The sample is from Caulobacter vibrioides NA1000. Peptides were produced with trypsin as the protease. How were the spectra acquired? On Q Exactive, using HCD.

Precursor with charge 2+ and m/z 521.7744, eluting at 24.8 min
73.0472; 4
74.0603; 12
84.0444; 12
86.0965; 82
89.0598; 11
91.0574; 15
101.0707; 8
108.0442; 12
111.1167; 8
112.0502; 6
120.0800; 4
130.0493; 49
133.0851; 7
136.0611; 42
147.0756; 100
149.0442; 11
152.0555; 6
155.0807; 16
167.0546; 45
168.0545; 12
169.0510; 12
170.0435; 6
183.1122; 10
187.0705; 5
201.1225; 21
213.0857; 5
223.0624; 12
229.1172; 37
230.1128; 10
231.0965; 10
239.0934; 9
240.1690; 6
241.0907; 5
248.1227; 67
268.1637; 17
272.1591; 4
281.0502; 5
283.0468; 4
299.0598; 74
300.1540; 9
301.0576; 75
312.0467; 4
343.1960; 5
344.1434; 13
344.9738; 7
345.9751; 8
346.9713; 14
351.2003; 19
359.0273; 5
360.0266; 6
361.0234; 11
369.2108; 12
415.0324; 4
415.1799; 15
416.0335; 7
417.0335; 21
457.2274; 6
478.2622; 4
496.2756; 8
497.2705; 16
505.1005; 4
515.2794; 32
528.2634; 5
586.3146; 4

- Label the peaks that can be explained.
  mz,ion
147.0756,y1
248.1227,y2
515.2794,y5
586.3146,y6
229.1172,b2
457.2274,b4
528.2634,b5
130.0493,y1-NH3
230.1128,y2-H2O
231.0965,y2-NH3
343.1960,y3-H2O
497.2705,y5-H2O
201.1225,a2
155.0807,int PG
187.0705,int DA
268.1637,int PGL
272.1591,int GLT
300.1540,int LDA
344.1434,int DLD
369.2108,int PGLT
415.1799,int DLDA
74.0603,imm. T
84.0444,imm. Q-NH3
86.0965,imm. L/I
101.0707,imm. Q

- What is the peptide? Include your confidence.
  {"LDLDAPGLTQ": "98%"}